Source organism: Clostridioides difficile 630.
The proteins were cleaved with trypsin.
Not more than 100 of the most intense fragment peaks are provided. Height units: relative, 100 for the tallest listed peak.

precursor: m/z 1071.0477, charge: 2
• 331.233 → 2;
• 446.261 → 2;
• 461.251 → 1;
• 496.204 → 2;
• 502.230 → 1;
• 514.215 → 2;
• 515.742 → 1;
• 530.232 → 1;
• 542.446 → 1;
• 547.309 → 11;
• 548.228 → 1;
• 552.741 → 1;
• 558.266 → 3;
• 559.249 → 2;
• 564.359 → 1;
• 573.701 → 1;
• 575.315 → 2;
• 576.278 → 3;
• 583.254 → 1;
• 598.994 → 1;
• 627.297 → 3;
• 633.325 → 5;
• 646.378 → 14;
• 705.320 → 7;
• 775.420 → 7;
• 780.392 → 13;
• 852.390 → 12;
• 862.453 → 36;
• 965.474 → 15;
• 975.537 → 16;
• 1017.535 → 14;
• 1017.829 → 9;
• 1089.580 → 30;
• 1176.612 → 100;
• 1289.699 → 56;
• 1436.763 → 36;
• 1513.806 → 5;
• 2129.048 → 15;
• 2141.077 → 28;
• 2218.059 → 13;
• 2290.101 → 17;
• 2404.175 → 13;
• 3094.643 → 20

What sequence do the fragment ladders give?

The precursor is at m/z 1071.0477, its charge is 2+, and its neutral mass is 2140.081 Da.

We read the y series from the C-terminus, starting from water plus a proton (19.018):
y? 331.233: +312.215 = perhaps R + R
y? 446.261: +115.028 = D
y? 547.309: +101.048 = T
y? 646.378: +99.069 = V
y? 775.420: +129.042 = E
y? 862.453: +87.033 = S
y? 975.537: +113.084 = L/I
y? 1089.580: +114.043 = N
y? 1176.612: +87.032 = S
y? 1289.699: +113.087 = L/I
y? 1436.763: +147.064 = F
Taking the last y ion from MH+ leaves 704.33 = a gap of unknown composition

b ladder, starting at 1.007 for a proton, read from the N-terminus:
b? 461.251: +460.244 = a gap of unknown composition
b? 576.278: +115.027 = D
b? 705.320: +129.042 = E
b? 852.390: +147.070 = F
b? 965.474: +113.084 = L/I

Combined: <460.244>DEFLSNLSEVTD<312.215>. These steps give only the mass of each gap. I and L are not distinguished.

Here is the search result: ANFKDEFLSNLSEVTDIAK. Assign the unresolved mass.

460.244 = ANFK (calculated 460.243)
312.215 = IAK (calculated 312.216)
The whole peptide comes to 2140.069 Da, against 2140.081 measured.

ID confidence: 0.99
Annotation: 331.233 (y3), 446.261 (y4), 461.251 (b4), 547.309 (y5), 558.266 (b5-H2O), 559.249 (b5-NH3), 576.278 (b5), 646.378 (y6), 705.320 (b6), 775.420 (y7), 852.390 (b7), 862.453 (y8), 965.474 (b8), 975.537 (y9), 1089.580 (y10), 1176.612 (y11), 1289.699 (y12), 1436.763 (y13), 2141.077 (parent)